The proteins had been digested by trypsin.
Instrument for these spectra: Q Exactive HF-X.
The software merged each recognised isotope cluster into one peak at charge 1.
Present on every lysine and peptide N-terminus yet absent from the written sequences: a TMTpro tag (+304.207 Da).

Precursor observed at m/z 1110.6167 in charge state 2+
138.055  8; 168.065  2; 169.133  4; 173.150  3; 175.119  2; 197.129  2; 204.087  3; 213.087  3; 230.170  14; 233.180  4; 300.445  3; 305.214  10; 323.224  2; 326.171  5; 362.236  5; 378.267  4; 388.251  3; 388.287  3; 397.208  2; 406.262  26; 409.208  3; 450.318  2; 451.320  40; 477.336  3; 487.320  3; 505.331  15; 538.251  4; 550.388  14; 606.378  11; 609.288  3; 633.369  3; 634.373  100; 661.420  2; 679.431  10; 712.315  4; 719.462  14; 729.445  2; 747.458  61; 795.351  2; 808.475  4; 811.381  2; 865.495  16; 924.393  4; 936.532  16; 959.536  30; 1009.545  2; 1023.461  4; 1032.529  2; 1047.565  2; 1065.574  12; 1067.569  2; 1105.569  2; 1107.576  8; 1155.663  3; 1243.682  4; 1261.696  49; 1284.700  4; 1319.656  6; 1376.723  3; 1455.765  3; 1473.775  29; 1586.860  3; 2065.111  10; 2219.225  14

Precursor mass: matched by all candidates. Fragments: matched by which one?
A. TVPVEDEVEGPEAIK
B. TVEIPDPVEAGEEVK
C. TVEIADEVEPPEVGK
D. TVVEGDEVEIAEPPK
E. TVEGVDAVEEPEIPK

Candidate B.

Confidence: 99%
Matched peaks: 634.373 b3+, 747.458 b4+, 1261.696 y9+, 451.320 y1+, 959.536 b6+, 1473.775 y11+, 406.262 b1+, 936.532 y6+, 865.495 y5+, 505.331 b2+, 719.462 a4+, 550.388 y2+, 1065.574 y7+, 606.378 a3+, 679.431 y3+, 305.214 whole tag, 326.171 int. IPD, 538.251 int. PDPVE, 808.475 y4+, 1243.682 y9-H2O+, 1284.700 b9+, 378.267 a1+, 169.133 int. PV-CO, 477.336 a2+, 487.320 b2-H2O+, 1455.765 y11-H2O+, 609.288 int. PDPVEA, 213.087 int. PD, 1376.723 y10+, 1586.860 y12+, 409.208 int. PDPV, 1155.663 b8+, 1047.565 y7-H2O+, 197.129 int. PV, 397.208 int. PVEA, 661.420 y3-H2O+, 729.445 b4-H2O+